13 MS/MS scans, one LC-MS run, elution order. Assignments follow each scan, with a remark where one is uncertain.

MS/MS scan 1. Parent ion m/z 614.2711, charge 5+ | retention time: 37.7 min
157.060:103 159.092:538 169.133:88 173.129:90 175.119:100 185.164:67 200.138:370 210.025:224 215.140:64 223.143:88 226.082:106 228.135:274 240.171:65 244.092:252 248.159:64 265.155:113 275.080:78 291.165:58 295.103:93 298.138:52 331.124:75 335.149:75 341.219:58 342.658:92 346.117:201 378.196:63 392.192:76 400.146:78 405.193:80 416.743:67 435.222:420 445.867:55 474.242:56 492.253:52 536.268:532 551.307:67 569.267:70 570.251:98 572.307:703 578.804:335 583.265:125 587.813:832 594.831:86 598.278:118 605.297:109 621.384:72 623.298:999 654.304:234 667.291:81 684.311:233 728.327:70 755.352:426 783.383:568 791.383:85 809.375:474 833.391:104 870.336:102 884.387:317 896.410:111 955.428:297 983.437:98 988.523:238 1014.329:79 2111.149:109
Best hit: VPGTHYQPSTSGSSSSSSSSSSSSWSTGSGSK isolated at M+2
Conf.: probable
Assignments: 159.092 imm. W; 169.133 a2; 291.165 y3; 378.196 y4; 392.192 b7++; 405.193 y8++; 435.222 y5; 474.242 b5-H2O; 492.253 b5; 536.268 y6; 569.267 b11-H2O++; 570.251 y12-H2O++; 598.278 b12-NH3++; 605.297 y7-H2O; 623.298 y7; 684.311 internal PGTHYQ; 728.327 b15-H2O++; 783.383 b7; 809.375 y8; 896.410 y9; 983.437 y10

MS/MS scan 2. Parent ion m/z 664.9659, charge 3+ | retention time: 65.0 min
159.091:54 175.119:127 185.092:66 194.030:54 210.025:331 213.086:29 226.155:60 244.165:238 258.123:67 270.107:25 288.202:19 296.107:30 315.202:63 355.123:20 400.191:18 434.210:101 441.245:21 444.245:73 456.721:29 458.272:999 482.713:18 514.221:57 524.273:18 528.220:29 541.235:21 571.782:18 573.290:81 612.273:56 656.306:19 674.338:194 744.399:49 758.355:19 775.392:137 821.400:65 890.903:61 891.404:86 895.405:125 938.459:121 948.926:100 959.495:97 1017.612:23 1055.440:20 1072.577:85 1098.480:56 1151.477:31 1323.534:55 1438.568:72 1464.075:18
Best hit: PDGDRAPWC[Carbamidomethyl]YTTDPSVR
Conf.: confident
Error: -1.9 ppm; Peptide ends: one end was not made by the enzyme
Assignments: 159.091 imm. W; 175.119 y1; 185.092 a2; 213.086 b2; 270.107 b3; 400.191 internal GDRA; 441.245 y4-NH3; 458.272 y4; 528.220 b9++; 541.235 b5; 573.290 y5; 612.273 b6; 674.338 y6; 758.355 y7-NH3; 775.392 y7; 890.903 y15++; 891.404 y15++ isotope; 895.405 b8; 938.459 y8; 1055.440 b9; 1098.480 y9

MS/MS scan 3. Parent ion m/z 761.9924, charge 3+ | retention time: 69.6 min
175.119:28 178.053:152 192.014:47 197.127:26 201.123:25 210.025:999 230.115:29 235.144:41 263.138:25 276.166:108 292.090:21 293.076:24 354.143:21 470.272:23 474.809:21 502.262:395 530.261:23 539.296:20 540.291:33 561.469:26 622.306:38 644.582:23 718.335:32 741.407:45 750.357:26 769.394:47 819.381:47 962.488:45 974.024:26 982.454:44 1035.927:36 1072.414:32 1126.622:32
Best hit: NPDNERMPWC[Carbamidomethyl]YTTDPETR isolated at M+2
Conf.: probable
Assignments: 175.119 y1; 276.166 y2; 502.262 y4; 718.335 y6; 819.381 y7; 982.454 y8; 1035.927 y16++

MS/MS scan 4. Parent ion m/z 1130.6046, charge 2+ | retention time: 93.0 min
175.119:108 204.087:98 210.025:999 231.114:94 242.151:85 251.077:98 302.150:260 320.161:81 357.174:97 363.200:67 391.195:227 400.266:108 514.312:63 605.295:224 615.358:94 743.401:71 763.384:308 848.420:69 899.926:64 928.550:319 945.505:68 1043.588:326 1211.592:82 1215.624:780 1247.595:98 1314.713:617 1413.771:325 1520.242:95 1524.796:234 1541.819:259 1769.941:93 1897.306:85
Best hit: FTAAVDIQVVGDDLTVTNPKR isolated at M+1
Conf.: confident
Assignments: 175.119 y1; 231.114 b2-H2O; 242.151 internal IQ; 302.150 b3-H2O; 320.161 b3; 363.200 a4; 391.195 b4; 400.266 y3; 514.312 y4; 605.295 b6; 615.358 y5; 928.550 y8; 945.505 b9; 1043.588 y9; 1215.624 y11; 1314.713 y12; 1413.771 y13; 1524.796 y14-NH3; 1541.819 y14; 1769.941 y16

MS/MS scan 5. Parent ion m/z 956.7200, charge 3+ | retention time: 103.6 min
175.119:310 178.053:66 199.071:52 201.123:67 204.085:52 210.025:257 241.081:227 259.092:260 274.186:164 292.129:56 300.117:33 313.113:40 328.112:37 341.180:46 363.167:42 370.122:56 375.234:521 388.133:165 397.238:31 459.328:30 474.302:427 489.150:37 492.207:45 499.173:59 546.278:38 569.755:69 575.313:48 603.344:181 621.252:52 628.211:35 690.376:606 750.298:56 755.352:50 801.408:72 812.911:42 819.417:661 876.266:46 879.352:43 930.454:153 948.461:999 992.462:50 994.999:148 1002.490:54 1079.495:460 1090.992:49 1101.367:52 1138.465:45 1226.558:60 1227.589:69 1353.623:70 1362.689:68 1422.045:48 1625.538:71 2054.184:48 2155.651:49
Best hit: GSFAEEEEEEEEDDFM[Oxidation]EESEVTVR isolated at M+1
Conf.: probable
Assignments: 175.119 y1; 201.123 internal VT; 241.081 internal EE-H2O; 259.092 internal EE; 274.186 y2; 292.129 b3; 363.167 b4; 370.122 internal EEE-H2O; 375.234 y3; 388.133 internal EEE; 474.302 y4; 492.207 b5; 603.344 y5; 621.252 b6; 690.376 y6; 750.298 b7; 801.408 y7-H2O; 819.417 y7; 930.454 y8-H2O; 948.461 y8; 1625.538 b14

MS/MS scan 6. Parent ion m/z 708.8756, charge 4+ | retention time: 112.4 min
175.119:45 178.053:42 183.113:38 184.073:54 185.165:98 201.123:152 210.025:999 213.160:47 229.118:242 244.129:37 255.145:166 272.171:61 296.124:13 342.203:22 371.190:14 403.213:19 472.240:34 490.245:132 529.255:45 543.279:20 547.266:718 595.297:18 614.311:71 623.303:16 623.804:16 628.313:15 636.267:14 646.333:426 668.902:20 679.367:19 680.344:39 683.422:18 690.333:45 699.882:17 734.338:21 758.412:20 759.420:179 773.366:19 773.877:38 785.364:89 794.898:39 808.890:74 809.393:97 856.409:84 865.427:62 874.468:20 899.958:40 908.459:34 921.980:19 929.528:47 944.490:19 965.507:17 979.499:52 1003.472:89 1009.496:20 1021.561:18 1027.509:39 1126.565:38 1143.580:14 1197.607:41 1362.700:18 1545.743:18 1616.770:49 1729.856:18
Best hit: EVIPTDKEDVAFKDLDAAILVGSMPR isolated at M+3
Conf.: confident
Assignments: 175.119 y1; 185.165 internal VI-CO; 201.123 a2; 213.160 internal VI; 229.118 b2; 244.129 internal DK; 255.145 y2-NH3; 272.171 y2; 342.203 b3; 371.190 internal LDAA; 403.213 y3; 472.240 y4-H2O; 490.245 y4; 529.255 y5-H2O; 547.266 y5; 646.333 y6; 679.367 y13++; 759.420 y7; 899.958 b16-NH3++; 908.459 b16++; 979.499 b18++; 1009.496 b9-H2O; 1027.509 b9; 1126.565 b10; 1197.607 b11

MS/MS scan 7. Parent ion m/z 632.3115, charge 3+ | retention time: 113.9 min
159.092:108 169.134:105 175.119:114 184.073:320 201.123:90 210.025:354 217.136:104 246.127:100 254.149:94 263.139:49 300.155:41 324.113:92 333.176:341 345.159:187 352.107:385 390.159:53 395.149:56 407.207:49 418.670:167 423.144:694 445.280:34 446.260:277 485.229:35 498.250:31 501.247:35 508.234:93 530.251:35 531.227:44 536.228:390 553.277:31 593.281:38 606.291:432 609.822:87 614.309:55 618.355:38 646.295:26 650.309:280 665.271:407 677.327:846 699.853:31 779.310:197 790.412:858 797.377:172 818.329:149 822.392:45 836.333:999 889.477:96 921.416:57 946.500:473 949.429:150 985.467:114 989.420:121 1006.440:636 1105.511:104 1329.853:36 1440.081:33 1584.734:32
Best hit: C[Pyro-carbamidomethyl]AHALENGLGVIAC[Carbamidomethyl]IGEK
Conf.: likely
Assignments: 300.155 internal IGE; 324.113 a3; 333.176 y3; 345.159 internal IAC[Carbamidomethyl]; 352.107 b3; 390.159 b7++; 395.149 a4; 418.670 b8++; 423.144 b4; 446.260 y4; 508.234 a5; 536.228 b5; 606.291 y5; 665.271 b6; 677.327 y6; 779.310 b7; 790.412 y7; 818.329 b8-H2O; 836.333 b8; 889.477 y8; 946.500 y9; 989.420 b10-NH3; 1006.440 b10; 1105.511 b11

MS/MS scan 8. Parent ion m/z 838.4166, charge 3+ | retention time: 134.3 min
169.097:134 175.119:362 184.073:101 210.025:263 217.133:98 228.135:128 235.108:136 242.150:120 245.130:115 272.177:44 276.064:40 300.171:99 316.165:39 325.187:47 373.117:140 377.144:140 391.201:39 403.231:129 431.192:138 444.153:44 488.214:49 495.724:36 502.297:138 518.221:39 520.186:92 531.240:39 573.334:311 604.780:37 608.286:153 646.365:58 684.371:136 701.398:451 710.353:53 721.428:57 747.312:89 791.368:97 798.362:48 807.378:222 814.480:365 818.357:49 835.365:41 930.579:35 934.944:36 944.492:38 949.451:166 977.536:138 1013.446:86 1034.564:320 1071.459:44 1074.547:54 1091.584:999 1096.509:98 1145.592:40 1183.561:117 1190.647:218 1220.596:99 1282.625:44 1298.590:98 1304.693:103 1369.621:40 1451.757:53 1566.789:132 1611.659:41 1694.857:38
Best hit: APC[Carbamidomethyl]DFNLKDFNVGGYIQAVLDR isolated at M+1
Conf.: confident
Assignments: 169.097 b2; 175.119 y1; 228.135 internal NL; 242.150 internal IQ; 276.064 internal C[Carbamidomethyl]D; 373.117 internal PC[Carbamidomethyl]D; 377.144 internal DFN; 391.201 internal KDF; 403.231 y3; 444.153 b4; 502.297 y4; 520.186 internal PC[Carbamidomethyl]DF; 531.240 b9++; 573.334 y5; 604.780 b10++; 684.371 y6-NH3; 701.398 y6; 747.312 internal PC[Carbamidomethyl]DFNL; 814.480 y7; 818.357 b7; 977.536 y8; 1034.564 y9; 1074.547 y10-NH3; 1091.584 y10; 1190.647 y11; 1304.693 y12; 1451.757 y13; 1566.789 y14

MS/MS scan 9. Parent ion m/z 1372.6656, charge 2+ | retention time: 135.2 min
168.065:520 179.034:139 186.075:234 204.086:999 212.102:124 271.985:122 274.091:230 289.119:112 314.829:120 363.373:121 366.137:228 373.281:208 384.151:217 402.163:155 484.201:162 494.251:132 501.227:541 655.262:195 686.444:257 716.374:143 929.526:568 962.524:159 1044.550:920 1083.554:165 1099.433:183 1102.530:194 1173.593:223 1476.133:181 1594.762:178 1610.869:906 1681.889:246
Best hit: DATNVGDEGGFAPNILEN[Deamidated]NEALELLK
Conf.: probable
Error: -0.8 ppm
Assignments: 212.102 internal PN; 373.281 y3; 384.151 b4-H2O; 402.163 b4; 484.201 b5-NH3; 501.227 b5; 655.262 b7-H2O; 686.444 y6; 929.526 y8; 1044.550 y9; 1173.593 y10; 1610.869 y14; 1681.889 y15

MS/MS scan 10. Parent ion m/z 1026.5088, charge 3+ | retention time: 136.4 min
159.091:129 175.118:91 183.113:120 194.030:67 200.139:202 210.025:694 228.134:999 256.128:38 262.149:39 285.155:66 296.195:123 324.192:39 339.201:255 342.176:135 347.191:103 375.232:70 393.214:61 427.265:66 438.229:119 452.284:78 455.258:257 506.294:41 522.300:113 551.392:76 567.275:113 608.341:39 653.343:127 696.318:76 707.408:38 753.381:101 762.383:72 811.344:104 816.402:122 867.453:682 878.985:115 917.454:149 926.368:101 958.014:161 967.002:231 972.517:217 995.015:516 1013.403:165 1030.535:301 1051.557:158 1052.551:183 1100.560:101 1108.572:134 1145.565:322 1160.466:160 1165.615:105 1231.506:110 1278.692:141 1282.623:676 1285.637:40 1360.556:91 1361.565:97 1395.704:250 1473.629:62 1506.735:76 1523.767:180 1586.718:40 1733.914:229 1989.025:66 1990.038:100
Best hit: GGKIEM[Oxidation]TSVTC[Carbamidomethyl]PNPVRPTMC[Carbamidomethyl]PRGQMVR isolated at M+2
Conf.: unlikely
Runners-up: VNQIGTLSESIKAAQ[Deamidated]DSFAAGWGVM[Oxidation]VSHR isolated at M+1 (unlikely); VNQIGTLSESIKAAQDSFAAGWGVM[Oxidation]VSHR isolated at M+2 (unlikely)
Assignments (best match): 175.118 y1; 339.201 b4-NH3; 696.318 b13++

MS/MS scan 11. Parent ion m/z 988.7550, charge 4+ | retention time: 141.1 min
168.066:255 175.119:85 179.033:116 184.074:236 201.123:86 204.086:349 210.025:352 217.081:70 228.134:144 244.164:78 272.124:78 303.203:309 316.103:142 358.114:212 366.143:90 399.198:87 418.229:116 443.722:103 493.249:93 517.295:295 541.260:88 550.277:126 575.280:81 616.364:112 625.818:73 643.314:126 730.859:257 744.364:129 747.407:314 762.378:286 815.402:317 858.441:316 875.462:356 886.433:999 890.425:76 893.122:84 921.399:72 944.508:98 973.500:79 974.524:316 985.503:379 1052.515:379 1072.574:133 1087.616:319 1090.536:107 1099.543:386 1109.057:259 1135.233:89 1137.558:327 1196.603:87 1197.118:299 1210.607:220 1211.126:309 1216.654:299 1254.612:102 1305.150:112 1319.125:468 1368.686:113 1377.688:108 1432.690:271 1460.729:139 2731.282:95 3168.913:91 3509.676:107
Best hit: RGTGGVDTASVGGIFDISNADRLGSSEVQQVQMVVDGVK isolated at M+3
Conf.: probable
Assignments: 228.134 internal GGI; 272.124 internal GVD; 303.203 y3; 399.198 b9-H2O++; 418.229 y4; 517.295 y5; 616.364 y6; 643.314 b7; 744.364 b8; 747.407 y7; 815.402 b9; 858.441 y8-NH3; 875.462 y8; 974.524 y9; 1210.607 b14-H2O

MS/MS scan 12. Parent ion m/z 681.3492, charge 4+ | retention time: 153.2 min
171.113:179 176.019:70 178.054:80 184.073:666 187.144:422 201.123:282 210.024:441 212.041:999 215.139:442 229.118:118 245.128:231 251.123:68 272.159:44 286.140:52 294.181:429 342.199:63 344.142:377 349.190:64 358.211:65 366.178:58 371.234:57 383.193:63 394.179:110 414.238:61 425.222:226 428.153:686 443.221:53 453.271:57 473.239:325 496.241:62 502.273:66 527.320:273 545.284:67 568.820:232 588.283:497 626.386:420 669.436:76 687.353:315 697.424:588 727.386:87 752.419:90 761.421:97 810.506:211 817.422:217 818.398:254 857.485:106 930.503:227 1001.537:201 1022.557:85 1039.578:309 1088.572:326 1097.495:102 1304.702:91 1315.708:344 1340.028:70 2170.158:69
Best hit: KGVEIVAINDPFIDLDYMVYMFK isolated at M+2
Conf.: confident
Assignments: 286.140 internal GVE; 294.181 y2; 358.211 internal PFI; 394.179 internal YMV; 414.238 b4; 425.222 y3; 473.239 internal DPFI; 527.320 b5; 568.820 b11++; 588.283 y4; 626.386 b6; 687.353 y5; 697.424 b7; 810.506 b8; 818.398 y6; 1022.557 b10-NH3; 1039.578 b10

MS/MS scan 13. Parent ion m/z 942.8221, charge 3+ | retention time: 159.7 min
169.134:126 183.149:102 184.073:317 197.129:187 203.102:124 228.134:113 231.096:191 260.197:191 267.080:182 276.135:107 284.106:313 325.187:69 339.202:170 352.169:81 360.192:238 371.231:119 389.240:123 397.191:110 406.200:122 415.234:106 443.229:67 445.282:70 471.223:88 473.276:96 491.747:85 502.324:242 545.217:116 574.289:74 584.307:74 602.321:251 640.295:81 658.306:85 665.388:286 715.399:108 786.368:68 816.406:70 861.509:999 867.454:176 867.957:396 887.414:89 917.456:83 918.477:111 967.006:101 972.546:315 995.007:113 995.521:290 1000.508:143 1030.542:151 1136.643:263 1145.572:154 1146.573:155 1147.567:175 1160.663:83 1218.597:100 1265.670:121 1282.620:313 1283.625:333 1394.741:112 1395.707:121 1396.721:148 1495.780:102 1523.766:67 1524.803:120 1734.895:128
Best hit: LSDNN[Deamidated]IQTIFAITEEFQPVYLELK
Conf.: possible
Runners-up: LSDN[Deamidated]NIQTIFAITEEFQPVYLELK (possible)
Same sequence; the site is what is uncertain.
Assignments (best match): 260.197 y2; 325.187 internal QPV; 360.192 internal PVY; 371.231 y3-H2O; 389.240 y3; 406.200 internal YLE; 445.282 internal IFAI; 471.223 internal NN[Deamidated]IQ; 473.276 internal PVYL; 502.324 y4; 545.217 b5; 602.321 internal PVYLE; 640.295 b6-H2O; 658.306 b6; 665.388 y5; 715.399 internal PVYLEL; 786.368 b7; 861.509 y7; 887.414 b8; 972.546 y8-NH3; 1000.508 b9; 1136.643 y9; 1147.567 b10; 1218.597 b11; 1265.670 y10; 1394.741 y11; 1495.780 y12

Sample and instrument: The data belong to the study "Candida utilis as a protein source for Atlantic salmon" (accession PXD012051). This one is from Salmo salar. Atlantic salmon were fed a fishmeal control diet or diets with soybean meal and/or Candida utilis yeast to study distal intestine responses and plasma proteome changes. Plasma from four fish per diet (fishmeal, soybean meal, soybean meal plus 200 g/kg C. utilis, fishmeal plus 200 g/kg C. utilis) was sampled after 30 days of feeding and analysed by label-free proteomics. Plasma diluted to 40 µg protein, in-solution trypsin digestion, ZipTip C18 cleanup; nanoLC on 50 cm Acclaim PepMap C18 coupled to Q Exactive, DDA top-10 HCD, label-free MS1 quantification with MaxQuant. Sample details: material: blood plasma. Protein cleavage by trypsin. What were the spectra measured on? Q Exactive.